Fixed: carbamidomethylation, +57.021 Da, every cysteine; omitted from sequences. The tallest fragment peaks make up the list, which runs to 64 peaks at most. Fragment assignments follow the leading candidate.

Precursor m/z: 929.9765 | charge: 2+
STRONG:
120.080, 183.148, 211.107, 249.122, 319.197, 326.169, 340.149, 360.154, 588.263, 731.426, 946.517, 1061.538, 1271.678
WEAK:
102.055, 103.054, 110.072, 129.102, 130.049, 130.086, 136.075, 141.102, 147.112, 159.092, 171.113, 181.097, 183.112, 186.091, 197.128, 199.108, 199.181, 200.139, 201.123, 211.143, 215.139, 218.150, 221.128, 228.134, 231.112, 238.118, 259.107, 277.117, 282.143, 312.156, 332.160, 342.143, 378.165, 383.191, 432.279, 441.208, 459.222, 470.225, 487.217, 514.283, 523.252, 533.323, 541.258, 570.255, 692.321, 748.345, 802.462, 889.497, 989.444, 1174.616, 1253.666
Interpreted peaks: 102.06 imm E, 120.08 imm F, 129.10 y1-H2O, 130.09 y1-NH3, 147.11 y1, 171.11 internal TP-CO, 181.10 internal TP-H2O, 183.11 a2, 183.15 internal PL-CO, 197.13 internal TI-H2O, 199.11 internal TP, 200.14 y2-H2O, 201.12 y2-NH3, 211.11 b2, 211.14 internal PL, 215.14 internal TI, 218.15 y2, 221.13 internal FT-CO, 231.11 internal FT-H2O, 249.12 internal FT, 259.11 internal EF-H2O, 277.12 internal EF, 312.16 a3, 319.20 y3, 326.17 internal PLD, 340.15 b3, 360.15 internal EFT-H2O, 378.17 internal EFT, 383.19 internal PLDG, 432.28 y4, 459.22 a4, 470.23 internal PLDGS, 487.22 b4, 514.28 internal PTTIT, 533.32 y5, 541.26 internal PLDGSA, 570.26 b5-H2O, 588.26 b5, 731.43 y7, 802.46 y8, 889.50 y9, 946.52 y10, 1061.54 y11, 1174.62 y12, 1253.67 y13-H2O, 1271.68 y13
Rank 1: (pyro)-QVEFTPLDGSAPTTITAK
Estimated confidence: 99%
Alternatives: none
PTMs: cyclisation to pyroglutamate on the N-terminus
Chemical formula: C83H131N19O29
Monoisotopic mass: 1857.9360 Da
Mass error: +1.3 ppm
Intensity explained: 91%
Backbone bonds with an ion: 15 of 17
Order not shown by the fragments: Q1-V2, P12-T13

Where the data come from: The sample was digested using trypsin. The spectra were recorded on Q Exactive. Charge deconvolution was applied to those fragments whose charge was readable.